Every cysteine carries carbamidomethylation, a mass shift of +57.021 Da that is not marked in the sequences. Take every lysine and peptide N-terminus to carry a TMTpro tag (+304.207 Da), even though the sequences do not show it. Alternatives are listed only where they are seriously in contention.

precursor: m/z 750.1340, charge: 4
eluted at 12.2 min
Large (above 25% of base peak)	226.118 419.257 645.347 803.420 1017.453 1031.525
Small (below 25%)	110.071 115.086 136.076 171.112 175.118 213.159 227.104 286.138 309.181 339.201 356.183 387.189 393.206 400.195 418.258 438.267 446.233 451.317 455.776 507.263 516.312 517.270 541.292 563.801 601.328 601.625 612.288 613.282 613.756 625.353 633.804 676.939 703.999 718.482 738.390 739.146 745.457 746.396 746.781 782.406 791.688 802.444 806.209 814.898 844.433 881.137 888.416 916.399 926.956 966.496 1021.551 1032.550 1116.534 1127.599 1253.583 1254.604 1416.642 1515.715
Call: NPETGLDLPQLVYHVENEGAAGVDR (confidence 99%)
PTMs: only the fixed ones
Chemical formula: C124[13C]7H206N34[15N]2O44
Precursor mass error: -3.2 ppm
Matched intensity: 65%
Bond coverage: 16 of 24
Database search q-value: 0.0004
From protein: Inositol polyphosphate 1-phosphatase (INPP1, P49441)
Taxon: Homo sapiens
Order taken from the database: L6-D7, L8-Q10, N17-A20, G22-D24
Matched peaks: 110.071 (immonium H) | 136.076 (immonium Y) | 171.112 (internal-GL) | 175.118 (y1) | 213.159 (internal-LV) | 226.118 (internal-PQ) | 286.138 (y6-NH3²⁺) | 339.201 (internal-LPQ) | 400.195 (internal-VYH) | 419.257 (b1) | 438.267 (internal-PQLV) | 446.233 (y4) | 516.312 (b2) | 517.270 (y5) | 601.328 (internal-PQLVY) | 613.282 (internal-PETGLD) | 645.347 (b3) | 738.390 (internal-PQLVYH) | 746.396 (b4) | 803.420 (b5) | 814.898 (y15²⁺) | 888.416 (y9) | 1017.453 (y10) | 1031.525 (b7) | 1116.534 (y11) | 1127.599 (b8-NH3) | 1253.583 (y12) | 1416.642 (y13) | 1515.715 (y14)

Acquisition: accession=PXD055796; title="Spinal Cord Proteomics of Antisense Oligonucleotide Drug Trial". The sample was taken from Homo sapiens. Conditions of this sample: run type: fraction series; material: spinal cord tissue; extract: high-pH reversed-phase peptide fraction; fraction: 62. The proteins were cleaved with trypsin. Measured on Orbitrap Astral (HCD).